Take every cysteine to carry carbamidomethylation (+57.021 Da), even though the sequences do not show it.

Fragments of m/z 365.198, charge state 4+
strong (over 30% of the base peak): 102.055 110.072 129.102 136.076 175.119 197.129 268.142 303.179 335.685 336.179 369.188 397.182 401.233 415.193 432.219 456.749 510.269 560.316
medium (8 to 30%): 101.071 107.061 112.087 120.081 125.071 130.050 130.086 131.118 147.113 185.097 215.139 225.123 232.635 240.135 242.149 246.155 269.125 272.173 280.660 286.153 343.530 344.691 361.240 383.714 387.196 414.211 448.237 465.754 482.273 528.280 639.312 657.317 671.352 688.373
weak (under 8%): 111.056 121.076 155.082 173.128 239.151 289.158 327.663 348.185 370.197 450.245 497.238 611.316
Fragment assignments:
175.119  y1 +R
303.179  y2 +Q
432.219  y3 +E
560.316  y4 +K
280.660  y4(2+)
688.373  y5 +Q
344.691  y5(2+)
401.233  y6(2+) +L
465.754  y7(2+) +E
286.153  b2 +ER
415.193  b3 +E
528.280  b4 +L
657.317  b5 +E
414.211  y3-18
671.352  y5-17
335.685  y5-18(2+)
336.179  y5-17(2+)
456.749  y7-18(2+)
268.142  b2-18
269.125  b2-17
397.182  b3-18
510.269  b4-18
639.312  b5-18
102.055  a1
387.196  a3
242.149  LQ internal
101.071  imm Q
112.087  imm R-17
Likeliest peptide: ERELELQKEQR [almost certain]
PTMs: none; Formula: C60H104N20O22; Calculated monoisotopic mass: 1456.7634 Da

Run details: The study's record names Homo sapiens and Mus musculus. Sample conditions: strain: hiPSC-derived induced neurons; material: induced neurons; time: 3 weeks; extract: postsynaptic density fraction. The peptides come from proteins digested with trypsin. Data were collected with HCD fragmentation on Q Exactive.